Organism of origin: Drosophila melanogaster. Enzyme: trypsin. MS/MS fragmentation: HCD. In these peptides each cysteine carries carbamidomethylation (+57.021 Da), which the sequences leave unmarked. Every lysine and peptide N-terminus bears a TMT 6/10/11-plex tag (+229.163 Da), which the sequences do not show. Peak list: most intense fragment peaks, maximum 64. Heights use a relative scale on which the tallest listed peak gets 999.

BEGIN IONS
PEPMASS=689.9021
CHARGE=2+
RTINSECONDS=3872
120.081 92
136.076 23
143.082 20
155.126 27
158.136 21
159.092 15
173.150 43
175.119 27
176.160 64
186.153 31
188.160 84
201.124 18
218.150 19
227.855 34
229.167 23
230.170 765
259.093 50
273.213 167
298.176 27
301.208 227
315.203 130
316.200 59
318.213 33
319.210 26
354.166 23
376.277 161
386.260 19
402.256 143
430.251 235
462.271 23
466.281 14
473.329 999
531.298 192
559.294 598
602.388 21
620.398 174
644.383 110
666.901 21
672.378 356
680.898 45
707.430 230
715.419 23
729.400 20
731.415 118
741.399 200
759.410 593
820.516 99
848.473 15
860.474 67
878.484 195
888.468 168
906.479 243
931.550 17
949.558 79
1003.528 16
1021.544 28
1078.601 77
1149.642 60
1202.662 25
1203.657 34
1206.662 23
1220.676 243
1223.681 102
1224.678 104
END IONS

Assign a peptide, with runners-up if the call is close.
AEELSFPK
Reliability: 99%

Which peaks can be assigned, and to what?
y2 = 473.329, tag ion = 230.170, b3 = 559.294, b5 = 759.410, b4 = 672.378, b6 = 906.479, b2 = 430.251, y4 = 707.430, b1 = 301.208, b5-H2O = 741.399, a6 = 878.484, a3 = 531.298, y3 = 620.398, b6-H2O = 888.468, a1 = 273.213, y1 = 376.277, a2 = 402.256, a5 = 731.415, a4 = 644.383, y5 = 820.516, immonium F = 120.081, y6 = 949.558, y7 = 1078.601, int(EE) = 259.093, prec-H2O²⁺ = 680.898, y3-H2O = 602.388, int(LS) = 201.124, y6-H2O = 931.550, b7 = 1003.528, y6-H2O²⁺ = 466.281

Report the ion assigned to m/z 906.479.
m/z 906.479 is assigned as b6, that is, the first 6 residues (AEELSF), charge 1+.

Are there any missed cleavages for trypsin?
No, none.

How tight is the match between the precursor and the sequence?
The calculated m/z is 689.9028, so the error is -1.0 ppm.

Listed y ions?
y1, y2, y3, y4, y5, y6 and y7.